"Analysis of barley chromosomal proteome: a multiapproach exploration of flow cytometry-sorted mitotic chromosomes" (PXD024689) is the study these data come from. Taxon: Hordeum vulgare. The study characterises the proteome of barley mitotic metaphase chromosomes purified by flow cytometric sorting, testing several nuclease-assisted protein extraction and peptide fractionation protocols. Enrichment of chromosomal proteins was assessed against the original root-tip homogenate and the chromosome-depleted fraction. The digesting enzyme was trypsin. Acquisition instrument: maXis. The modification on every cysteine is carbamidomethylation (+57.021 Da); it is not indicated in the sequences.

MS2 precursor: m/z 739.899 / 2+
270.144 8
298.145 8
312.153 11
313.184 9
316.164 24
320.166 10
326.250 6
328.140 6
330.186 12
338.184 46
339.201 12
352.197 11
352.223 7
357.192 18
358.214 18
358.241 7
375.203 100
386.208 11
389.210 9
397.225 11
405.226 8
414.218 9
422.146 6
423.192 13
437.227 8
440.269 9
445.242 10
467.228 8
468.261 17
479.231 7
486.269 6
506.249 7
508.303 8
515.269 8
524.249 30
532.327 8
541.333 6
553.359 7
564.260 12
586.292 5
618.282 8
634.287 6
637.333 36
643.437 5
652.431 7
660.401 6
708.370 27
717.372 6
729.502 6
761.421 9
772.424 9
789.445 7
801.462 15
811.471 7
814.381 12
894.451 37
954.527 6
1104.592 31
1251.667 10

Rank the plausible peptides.
* NIFPIWALGEYR | 0.95

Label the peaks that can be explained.
338.18 -> y2 | 357.19 -> b3-H2O | 358.21 -> IFP internal | 375.20 -> b3 | 397.23 -> PIW internal | 467.23 -> y3 | 468.26 -> PIWA internal | 524.25 -> y4 | 637.33 -> y5 | 708.37 -> y6 | 894.45 -> y7 | 1104.59 -> y9 | 1251.67 -> y10

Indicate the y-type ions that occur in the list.
y2, y3, y4, y5, y6, y7, y9 and y10.

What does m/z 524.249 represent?
The signal at m/z 524.249 is annotated y4: the last 4 residues (GEYR), charge 1+.

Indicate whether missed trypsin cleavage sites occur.
None.

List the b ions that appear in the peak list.
b3.